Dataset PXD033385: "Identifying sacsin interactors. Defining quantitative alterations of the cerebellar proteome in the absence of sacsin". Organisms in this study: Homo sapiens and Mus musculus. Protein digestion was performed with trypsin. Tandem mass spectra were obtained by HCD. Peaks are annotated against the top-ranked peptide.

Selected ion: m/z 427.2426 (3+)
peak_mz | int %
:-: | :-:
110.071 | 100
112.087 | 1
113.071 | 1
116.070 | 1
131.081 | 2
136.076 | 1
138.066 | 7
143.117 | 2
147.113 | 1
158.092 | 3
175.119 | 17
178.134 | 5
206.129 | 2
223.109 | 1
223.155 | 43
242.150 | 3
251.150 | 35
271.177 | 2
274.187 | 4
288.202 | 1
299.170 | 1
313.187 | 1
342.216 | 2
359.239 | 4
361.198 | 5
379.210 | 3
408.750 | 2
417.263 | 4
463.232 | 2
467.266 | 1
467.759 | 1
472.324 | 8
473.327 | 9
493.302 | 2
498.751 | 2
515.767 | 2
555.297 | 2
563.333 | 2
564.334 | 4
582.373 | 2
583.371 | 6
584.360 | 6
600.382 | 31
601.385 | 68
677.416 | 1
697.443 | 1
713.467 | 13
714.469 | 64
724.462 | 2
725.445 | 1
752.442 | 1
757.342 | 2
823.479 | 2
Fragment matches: 147.113 = y(1) +K, 752.442 = y(6), 823.479 = y(7) +A, 467.759 = y(8)-NH3(2+), 131.081 = a(2), 299.170 = internal GLQ, 313.187 = internal LQA, 379.210 = internal QHI, 110.071 = immonium H
Putative peptide: GTGLQAVQQHIK
Confidence in the match: 60%
Next best: none